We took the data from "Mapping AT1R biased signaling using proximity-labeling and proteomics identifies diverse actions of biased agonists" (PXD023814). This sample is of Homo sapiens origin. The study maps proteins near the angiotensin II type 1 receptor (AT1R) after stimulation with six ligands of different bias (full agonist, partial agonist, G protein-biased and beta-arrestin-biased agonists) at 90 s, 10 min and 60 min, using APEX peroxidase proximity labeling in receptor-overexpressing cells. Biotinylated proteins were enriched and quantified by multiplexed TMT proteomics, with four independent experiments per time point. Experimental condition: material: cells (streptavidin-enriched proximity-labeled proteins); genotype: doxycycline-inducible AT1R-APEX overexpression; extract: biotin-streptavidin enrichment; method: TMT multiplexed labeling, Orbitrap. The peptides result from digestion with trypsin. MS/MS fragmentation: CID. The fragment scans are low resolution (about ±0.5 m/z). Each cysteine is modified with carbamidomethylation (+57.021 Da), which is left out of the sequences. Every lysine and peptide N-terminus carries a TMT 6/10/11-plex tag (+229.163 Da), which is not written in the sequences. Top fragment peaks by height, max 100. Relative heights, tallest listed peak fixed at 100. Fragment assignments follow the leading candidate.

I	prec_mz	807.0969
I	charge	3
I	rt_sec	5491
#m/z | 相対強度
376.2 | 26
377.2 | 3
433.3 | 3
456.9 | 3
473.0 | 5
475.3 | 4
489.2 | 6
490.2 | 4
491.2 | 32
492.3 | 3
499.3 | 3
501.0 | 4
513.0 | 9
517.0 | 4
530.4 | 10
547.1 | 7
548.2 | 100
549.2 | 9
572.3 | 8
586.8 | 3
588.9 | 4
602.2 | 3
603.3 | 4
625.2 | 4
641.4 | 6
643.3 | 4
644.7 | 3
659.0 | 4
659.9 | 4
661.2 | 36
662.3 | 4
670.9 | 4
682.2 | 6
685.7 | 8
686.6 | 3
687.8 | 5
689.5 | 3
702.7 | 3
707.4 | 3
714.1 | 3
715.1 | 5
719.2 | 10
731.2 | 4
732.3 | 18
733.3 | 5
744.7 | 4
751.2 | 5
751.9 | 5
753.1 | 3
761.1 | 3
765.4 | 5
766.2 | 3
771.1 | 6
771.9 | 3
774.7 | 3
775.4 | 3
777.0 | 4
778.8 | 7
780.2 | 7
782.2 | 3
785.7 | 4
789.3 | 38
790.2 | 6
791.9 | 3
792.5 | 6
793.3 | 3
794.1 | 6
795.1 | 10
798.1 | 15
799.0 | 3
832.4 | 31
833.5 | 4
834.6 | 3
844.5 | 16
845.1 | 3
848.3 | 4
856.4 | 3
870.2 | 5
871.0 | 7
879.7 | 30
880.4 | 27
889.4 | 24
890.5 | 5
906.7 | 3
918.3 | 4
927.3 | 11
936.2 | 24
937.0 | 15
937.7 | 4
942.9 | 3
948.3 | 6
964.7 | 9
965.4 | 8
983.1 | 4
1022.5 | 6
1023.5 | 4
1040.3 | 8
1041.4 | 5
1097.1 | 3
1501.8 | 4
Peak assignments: 376.2 y1 +K; 491.2 y2 +D; 548.2 y3 +G; 661.2 y4 +L; 732.3 y5 +A; 918.3 y6 +W; 625.2 y9^2 +EAM; 572.3 b4; 719.2 b5 +F; 832.4 b6 +L; 889.4 b7 +G; 685.7 b12^2; 1501.8 b13 +M; 844.5 b14^2 +W; 879.7 b15^2 +A; 936.2 b16^2 +L; 964.7 b17^2 +G; 643.3 y4-H2O; 927.3 b16-H2O^2; 377.2 y1 isotope; 492.3 y2 isotope; 549.2 y3 isotope; 662.3 y4 isotope; 733.3 y5 isotope; 833.5 b6 isotope; 890.5 b7 isotope
Potential peptides:
1. N(deam)GVAFLGPPSEAMWALGDK [high, 98%]
Modifications: deamidation on N1
Calculated mass: 2418.2659 Da
Mass error: +1.2 ppm
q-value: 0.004
Protein: Acetyl-CoA carboxylase 2 (ACACB, O00763)
Location: 367-385
Species: Homo sapiens
Precursor neutral mass: 2418.269 Da
Stretches of unproven order: N1-A4, P8-S10, E11-A12